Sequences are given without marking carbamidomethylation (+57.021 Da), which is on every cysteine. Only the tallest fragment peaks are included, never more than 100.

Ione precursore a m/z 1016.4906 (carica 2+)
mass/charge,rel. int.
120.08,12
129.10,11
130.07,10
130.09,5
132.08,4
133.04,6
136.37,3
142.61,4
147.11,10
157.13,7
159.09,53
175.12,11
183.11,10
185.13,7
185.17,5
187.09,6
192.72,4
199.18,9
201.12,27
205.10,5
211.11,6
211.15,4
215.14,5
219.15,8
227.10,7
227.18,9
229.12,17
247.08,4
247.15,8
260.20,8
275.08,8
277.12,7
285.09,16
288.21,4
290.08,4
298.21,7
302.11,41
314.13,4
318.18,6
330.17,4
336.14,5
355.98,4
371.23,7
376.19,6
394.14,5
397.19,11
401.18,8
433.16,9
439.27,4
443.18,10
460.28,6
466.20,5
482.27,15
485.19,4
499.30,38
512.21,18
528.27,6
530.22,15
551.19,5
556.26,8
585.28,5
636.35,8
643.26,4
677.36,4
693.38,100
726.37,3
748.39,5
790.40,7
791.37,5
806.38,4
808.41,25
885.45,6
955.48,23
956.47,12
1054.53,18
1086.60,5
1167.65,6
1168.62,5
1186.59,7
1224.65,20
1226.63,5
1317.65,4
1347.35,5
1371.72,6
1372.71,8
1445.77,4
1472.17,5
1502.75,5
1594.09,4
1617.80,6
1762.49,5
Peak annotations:
- imm. F, 120.08
- imm. W, 159.09
- y(1), 175.12
- a(2), 201.12
- int FG, 205.10
- b(2)-H2O, 211.11
- int VF-CO, 219.15
- b(2), 229.12
- int DM, 247.08
- int VF, 247.15
- y(2), 288.21
- int WD, 302.11
- int FGI, 318.18
- int MFG, 336.14
- int DMF, 394.14
- b(3)-H2O, 397.19
- int WDM, 433.16
- y(4)-NH3, 482.27
- y(4), 499.30
- b(4)-H2O, 512.21
- b(4), 530.22
- y(5), 636.35
- b(5)-H2O, 643.26
- y(6), 693.38
- y(7)-NH3, 791.37
- y(7), 808.41
- y(8), 955.48
- y(9), 1054.53
- y(10), 1167.65
- y(11), 1224.65
- y(12), 1371.72
- y(12) iso1, 1372.71
- y(13), 1502.75
- y(14), 1617.80
Assignment: EVWDMFGIVFN[Deamidated]GHPNLR, probability 99%
Measured neutral mass: 2030.967 Da

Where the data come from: The study covers Candida albicans and Proteus mirabilis HI4320. Experimental condition: strain: HI4320; medium: KBM cell culture medium; treatment: none (unconditioned medium); time: 5 h. Peptides were generated by digestion with trypsin. Measurements were performed with Q Exactive HF as the instrument.